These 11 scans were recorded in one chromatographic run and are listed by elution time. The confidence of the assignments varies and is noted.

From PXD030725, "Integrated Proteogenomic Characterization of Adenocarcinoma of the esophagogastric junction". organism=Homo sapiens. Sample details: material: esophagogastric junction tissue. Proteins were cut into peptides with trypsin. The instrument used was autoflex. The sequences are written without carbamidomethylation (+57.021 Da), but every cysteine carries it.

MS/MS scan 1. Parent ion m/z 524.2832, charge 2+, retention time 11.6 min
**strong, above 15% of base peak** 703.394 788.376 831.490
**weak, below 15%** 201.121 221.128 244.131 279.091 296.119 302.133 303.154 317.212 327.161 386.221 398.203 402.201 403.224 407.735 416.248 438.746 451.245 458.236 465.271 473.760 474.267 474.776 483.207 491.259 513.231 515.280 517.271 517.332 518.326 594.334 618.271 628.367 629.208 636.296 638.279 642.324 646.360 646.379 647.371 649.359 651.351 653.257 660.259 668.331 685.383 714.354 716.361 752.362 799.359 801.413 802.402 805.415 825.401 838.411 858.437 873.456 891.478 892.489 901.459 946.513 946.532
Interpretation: TDKGESLGIK - 0.99
Monoisotopic mass: 1046.5608 Da
Bond coverage: 9 of 9
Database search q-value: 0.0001
Species: Homo sapiens
Precursor neutral mass: 1046.552 Da
Ion assignments:
| m/z | ion |
|---|---|
| 201.121 | int SL |
| 317.212 | y3 |
| 327.161 | b3-H2O |
| 402.201 | b4 |
| 407.735 | y8-NH3²⁺ |
| 416.248 | y8²⁺ |
| 473.760 | y9²⁺ |
| 513.231 | b5-H2O |
| 515.280 | precursor-H2O²⁺ |
| 517.332 | y5 |
| 618.271 | b6 |
| 628.367 | y6-H2O |
| 646.379 | y6 |
| 685.383 | y7-H2O |
| 703.394 | y7 |
| 788.376 | b8 |
| 831.490 | y8 |
| 901.459 | b9 |
| 946.513 | y9 |

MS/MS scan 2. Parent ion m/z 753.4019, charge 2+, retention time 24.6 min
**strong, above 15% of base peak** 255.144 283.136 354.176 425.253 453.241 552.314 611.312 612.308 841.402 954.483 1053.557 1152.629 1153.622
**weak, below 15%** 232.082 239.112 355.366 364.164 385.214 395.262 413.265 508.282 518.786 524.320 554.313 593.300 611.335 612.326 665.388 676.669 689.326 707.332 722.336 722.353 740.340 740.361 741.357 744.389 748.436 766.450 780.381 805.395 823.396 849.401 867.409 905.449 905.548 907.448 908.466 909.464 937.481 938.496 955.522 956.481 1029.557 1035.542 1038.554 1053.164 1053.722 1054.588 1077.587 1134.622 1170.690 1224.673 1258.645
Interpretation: (+26)-AGGAAVVITEPEHTK - 0.85; or anything else - 0.15
Monoisotopic mass: 1504.7886 Da
Bond coverage: 9 of 14
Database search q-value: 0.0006
Species: Homo sapiens
Precursor neutral mass: 1504.789 Da
Ion assignments:
| m/z | ion |
|---|---|
| 239.112 | int HT |
| 255.144 | a4 |
| 283.136 | b4 |
| 354.176 | b5 |
| 385.214 | y3 |
| 453.241 | b6 |
| 524.320 | a7 |
| 552.314 | b7 |
| 593.300 | y5-H2O |
| 611.312 | y5 |
| 612.326 | y11²⁺ |
| 665.388 | b8 |
| 722.353 | y6-H2O |
| 740.361 | y6 |
| 744.389 | precursor-H2O²⁺ |
| 748.436 | b9-H2O |
| 766.450 | b9 |
| 823.396 | y7-H2O |
| 841.402 | y7 |
| 937.481 | y8-NH3 |
| 954.483 | y8 |
| 1035.542 | y9-H2O |
| 1053.557 | y9 |
| 1134.622 | y10-H2O |
| 1152.629 | y10 |
| 1258.645 | b13 |

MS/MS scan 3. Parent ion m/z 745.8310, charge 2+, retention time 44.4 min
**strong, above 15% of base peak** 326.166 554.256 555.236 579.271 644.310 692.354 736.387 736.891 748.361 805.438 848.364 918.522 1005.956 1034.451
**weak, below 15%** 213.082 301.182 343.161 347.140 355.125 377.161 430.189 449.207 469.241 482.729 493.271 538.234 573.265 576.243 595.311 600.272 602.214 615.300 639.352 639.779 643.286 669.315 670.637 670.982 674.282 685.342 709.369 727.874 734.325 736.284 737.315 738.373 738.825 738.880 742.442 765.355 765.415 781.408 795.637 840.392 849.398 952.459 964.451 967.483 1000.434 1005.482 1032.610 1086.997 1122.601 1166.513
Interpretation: (+26)-LGEMWNNTAADDK - 0.35; or anything else - 0.65
Precursor neutral mass: 1489.647 Da
Ion assignments:
| m/z | ion |
|---|---|
| 326.166 | b3 |
| 377.161 | y3 |
| 430.189 | y4-H2O |
| 643.286 | b5 |
| 734.325 | y7 |
| 737.315 | precursor-NH3²⁺ |
| 848.364 | y8 |
| 1034.451 | y9 |

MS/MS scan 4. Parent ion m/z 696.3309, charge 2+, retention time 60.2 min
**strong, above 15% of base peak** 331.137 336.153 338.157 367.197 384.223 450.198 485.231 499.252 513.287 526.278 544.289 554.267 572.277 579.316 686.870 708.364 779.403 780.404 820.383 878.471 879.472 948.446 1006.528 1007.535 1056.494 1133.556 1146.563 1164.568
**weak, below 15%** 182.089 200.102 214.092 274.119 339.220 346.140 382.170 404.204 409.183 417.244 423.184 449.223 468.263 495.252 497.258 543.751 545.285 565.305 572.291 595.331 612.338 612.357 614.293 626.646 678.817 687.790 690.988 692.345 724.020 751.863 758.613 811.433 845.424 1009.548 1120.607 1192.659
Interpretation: SWGIGAPSSVNPGY - 0.80; or anything else - 0.20
Precursor neutral mass: 1390.647 Da
Ion assignments:
| m/z | ion |
|---|---|
| 274.119 | b2 |
| 331.137 | b3 |
| 336.153 | y3 |
| 450.198 | y4 |
| 485.231 | int PSSVN |
| 544.289 | a6 |
| 554.267 | b6-H2O |
| 572.277 | b6 |
| 820.383 | y8 |
| 948.446 | y10 |
| 1056.494 | b11 |

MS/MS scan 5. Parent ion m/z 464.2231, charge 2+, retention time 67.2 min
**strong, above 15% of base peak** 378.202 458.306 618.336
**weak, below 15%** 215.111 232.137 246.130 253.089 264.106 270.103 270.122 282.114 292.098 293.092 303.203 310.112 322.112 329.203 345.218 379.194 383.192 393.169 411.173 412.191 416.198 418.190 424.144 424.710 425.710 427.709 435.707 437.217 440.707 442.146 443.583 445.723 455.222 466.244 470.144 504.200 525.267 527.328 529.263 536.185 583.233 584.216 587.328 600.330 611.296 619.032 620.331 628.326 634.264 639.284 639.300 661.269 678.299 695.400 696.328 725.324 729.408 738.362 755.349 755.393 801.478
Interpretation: GDHCIIGR - 0.99
Monoisotopic mass: 926.4392 Da
Bond coverage: 6 of 7
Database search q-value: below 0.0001
Species: Homo sapiens
Precursor neutral mass: 926.432 Da
Ion assignments:
| m/z | ion |
|---|---|
| 215.111 | y2-NH3 |
| 232.137 | y2 |
| 282.114 | a3 |
| 292.098 | b3-H2O |
| 310.112 | b3 |
| 345.218 | y3 |
| 378.202 | y6²⁺ |
| 435.707 | y7²⁺ |
| 442.146 | a4 |
| 455.222 | precursor-H2O²⁺ |
| 458.306 | y4 |
| 470.144 | b4 |
| 583.233 | b5 |
| 618.336 | y5 |
| 678.299 | b6-H2O |
| 738.362 | y6-NH3 |
| 755.393 | y6 |

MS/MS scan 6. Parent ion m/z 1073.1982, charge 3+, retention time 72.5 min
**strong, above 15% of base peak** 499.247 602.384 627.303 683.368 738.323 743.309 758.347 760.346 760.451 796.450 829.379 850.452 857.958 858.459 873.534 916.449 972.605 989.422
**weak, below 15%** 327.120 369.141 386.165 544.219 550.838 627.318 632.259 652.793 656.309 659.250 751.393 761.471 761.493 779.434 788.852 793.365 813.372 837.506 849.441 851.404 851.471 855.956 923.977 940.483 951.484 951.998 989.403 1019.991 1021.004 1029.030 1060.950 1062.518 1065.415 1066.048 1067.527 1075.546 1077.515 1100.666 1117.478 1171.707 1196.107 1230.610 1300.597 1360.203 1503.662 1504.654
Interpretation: AN(deam)QAIQMACQSLGEPGCTQAQVLSAATIVAK - 0.70; or ANQ(deam)AIQMACQSLGEPGCTQAQVLSAATIVAK - 0.15; or anything else - 0.15
The site of the modification is ambiguous.
Species: Homo sapiens
Precursor neutral mass: 3216.573 Da
Ion assignments, assuming the first:
| m/z | ion |
|---|---|
| 369.141 | b4-NH3 |
| 386.165 | b4 |
| 499.247 | b5 |
| 544.219 | int PGCTQ |
| 550.838 | y11²⁺ |
| 602.384 | y6 |
| 627.303 | b6 |
| 758.347 | b7 |
| 760.451 | y8 |
| 829.379 | b8 |
| 849.441 | y17-NH3²⁺ |
| 857.958 | y17²⁺ |
| 858.459 | y17²⁺ isotope |
| 873.534 | y9 |
| 972.605 | y10 |
| 989.422 | b9 |
| 1067.527 | precursor-NH3³⁺ |
| 1100.666 | y11 |
| 1117.478 | b10 |
| 1171.707 | y12 |
| 1230.610 | y24²⁺ |
| 1503.662 | b14 |
| 1504.654 | b14 isotope |

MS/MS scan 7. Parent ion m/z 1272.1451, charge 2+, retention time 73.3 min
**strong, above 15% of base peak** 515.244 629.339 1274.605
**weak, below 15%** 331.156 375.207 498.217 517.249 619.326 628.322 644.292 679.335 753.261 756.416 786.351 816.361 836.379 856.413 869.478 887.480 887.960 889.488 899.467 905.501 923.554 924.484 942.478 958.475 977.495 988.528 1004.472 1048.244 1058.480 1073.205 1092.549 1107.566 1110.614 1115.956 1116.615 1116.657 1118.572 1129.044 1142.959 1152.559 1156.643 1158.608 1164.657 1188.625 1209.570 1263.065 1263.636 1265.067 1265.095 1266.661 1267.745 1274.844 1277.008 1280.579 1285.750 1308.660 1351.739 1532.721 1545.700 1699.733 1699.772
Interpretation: EVFGDLLLTKPTEASADQLPSPSQ - 0.80; or anything else - 0.20
Precursor neutral mass: 2542.276 Da
Ion assignments:
| m/z | ion |
|---|---|
| 331.156 | y3 |
| 498.217 | y5-NH3 |
| 515.244 | y5 |
| 628.322 | y6 |
| 869.478 | b8-H2O |
| 887.480 | b8 |
| 958.475 | b18²⁺ |
| 988.528 | b9 |
| 1116.615 | b10 |
| 1263.636 | precursor-NH3²⁺ |

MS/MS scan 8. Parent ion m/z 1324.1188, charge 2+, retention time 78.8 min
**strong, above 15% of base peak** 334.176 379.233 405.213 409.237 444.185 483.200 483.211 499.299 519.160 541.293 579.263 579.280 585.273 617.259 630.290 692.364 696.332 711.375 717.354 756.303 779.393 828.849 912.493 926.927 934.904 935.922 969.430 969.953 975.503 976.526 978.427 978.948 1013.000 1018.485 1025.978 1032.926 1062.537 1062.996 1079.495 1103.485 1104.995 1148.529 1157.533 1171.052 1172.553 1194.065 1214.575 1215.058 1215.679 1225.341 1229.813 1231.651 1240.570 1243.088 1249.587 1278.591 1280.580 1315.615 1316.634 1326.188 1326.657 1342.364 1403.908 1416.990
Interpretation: ILCQDNPSHNVFCSPVSISSALAM - 0.90
Monoisotopic mass: 2646.2240 Da
Bond coverage: 10 of 23
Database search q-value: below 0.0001
Species: Homo sapiens
Precursor neutral mass: 2646.223 Da
Ion assignments:
| m/z | ion |
|---|---|
| 334.176 | y3 |
| 405.213 | y4 |
| 579.280 | y6 |
| 630.290 | b5 |
| 692.364 | y7 |
| 779.393 | y8 |
| 934.904 | b16²⁺ |
| 969.430 | b17-H2O²⁺ |
| 975.503 | y10 |
| 978.427 | b17²⁺ |
| 1025.978 | b18-H2O²⁺ |
| 1062.537 | y11 |
| 1148.529 | b21-H2O²⁺ |
| 1157.533 | b21²⁺ |
| 1240.570 | b23-H2O²⁺ |
| 1249.587 | b23²⁺ |
| 1278.591 | b11 |
| 1315.615 | precursor-NH3²⁺ |

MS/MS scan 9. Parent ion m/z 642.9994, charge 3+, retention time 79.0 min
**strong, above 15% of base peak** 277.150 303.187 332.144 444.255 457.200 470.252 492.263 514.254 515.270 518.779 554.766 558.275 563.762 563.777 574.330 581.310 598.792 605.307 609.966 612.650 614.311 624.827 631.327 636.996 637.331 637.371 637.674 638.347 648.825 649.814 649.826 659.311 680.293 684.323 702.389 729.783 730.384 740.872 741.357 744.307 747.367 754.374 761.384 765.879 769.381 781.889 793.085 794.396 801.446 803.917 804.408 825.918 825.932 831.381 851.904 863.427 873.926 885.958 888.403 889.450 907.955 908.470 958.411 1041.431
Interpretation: LYIGLAGLATDVQTVAQR with a calcium ion in place of two protons (+37.947 Da); the site is not settled - 0.90
Species: Homo sapiens
Precursor neutral mass: 1925.976 Da
Ion assignments:
| m/z | ion |
|---|---|
| 277.150 | b2 |
| 554.766 | y10-H2O²⁺ |
| 563.762 | y10²⁺ |
| 574.330 | y5 |
| 605.307 | y17³⁺ |
| 636.996 | precursor-H2O³⁺ |
| 637.331 | precursor-NH3³⁺ |
| 648.825 | y12²⁺ |
| 684.323 | y13²⁺ |
| 702.389 | y6 |
| 740.872 | y14²⁺ |
| 769.381 | y15²⁺ |
| 801.446 | y7 |
| 825.932 | y16²⁺ |

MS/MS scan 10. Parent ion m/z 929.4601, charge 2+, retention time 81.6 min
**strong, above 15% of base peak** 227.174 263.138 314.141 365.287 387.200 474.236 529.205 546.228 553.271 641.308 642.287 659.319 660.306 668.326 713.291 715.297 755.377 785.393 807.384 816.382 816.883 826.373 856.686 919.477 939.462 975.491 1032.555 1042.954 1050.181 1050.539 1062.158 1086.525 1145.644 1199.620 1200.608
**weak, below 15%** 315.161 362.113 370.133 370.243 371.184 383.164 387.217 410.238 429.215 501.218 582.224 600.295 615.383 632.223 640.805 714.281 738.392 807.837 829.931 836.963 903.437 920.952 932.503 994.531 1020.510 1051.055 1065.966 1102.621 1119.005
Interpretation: LLCSNALFIICGFDSK - 0.99
Monoisotopic mass: 1856.9165 Da
Bond coverage: 9 of 15
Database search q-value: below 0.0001
Species: Homo sapiens
Precursor neutral mass: 1856.906 Da
Ion assignments:
| m/z | ion |
|---|---|
| 227.174 | b2 |
| 362.113 | int CSN |
| 387.200 | b3 |
| 474.236 | b4 |
| 553.271 | y5 |
| 641.308 | b6-H2O |
| 642.287 | b6-NH3 |
| 659.319 | b6 |
| 713.291 | y6 |
| 755.377 | b7-NH3 |
| 807.384 | y14-H2O²⁺ |
| 816.382 | y14²⁺ |
| 816.883 | y14²⁺ isotope |
| 826.373 | y7 |
| 919.477 | b8 |
| 920.952 | precursor-NH3²⁺ |
| 939.462 | y8 |
| 1032.555 | b9 |
| 1086.525 | y9 |
| 1145.644 | b10 |
| 1199.620 | y10 |

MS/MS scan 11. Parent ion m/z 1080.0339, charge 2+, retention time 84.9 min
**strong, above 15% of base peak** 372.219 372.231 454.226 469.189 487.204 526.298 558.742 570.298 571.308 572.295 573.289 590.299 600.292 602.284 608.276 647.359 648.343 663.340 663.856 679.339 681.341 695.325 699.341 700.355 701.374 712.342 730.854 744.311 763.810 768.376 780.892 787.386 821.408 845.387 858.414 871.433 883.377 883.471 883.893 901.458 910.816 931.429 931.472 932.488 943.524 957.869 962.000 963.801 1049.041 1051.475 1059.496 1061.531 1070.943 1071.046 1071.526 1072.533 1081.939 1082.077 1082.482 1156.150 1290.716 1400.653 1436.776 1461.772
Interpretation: ELN(deam)ELVSAIEEHFFQPQK - 0.55; or anything else - 0.45
Precursor neutral mass: 2158.053 Da
Ion assignments:
| m/z | ion |
|---|---|
| 372.219 | y3 |
| 469.189 | b4-H2O |
| 487.204 | b4 |
| 572.295 | a5 |
| 600.292 | b5 |
| 647.359 | y5 |
| 681.341 | b6-H2O |
| 730.854 | y12²⁺ |
| 768.376 | b7-H2O |
| 821.408 | b14-H2O²⁺ |
| 901.458 | y15²⁺ |
| 931.472 | y7 |
| 1071.046 | precursor-H2O²⁺ |
| 1071.526 | precursor-NH3²⁺ |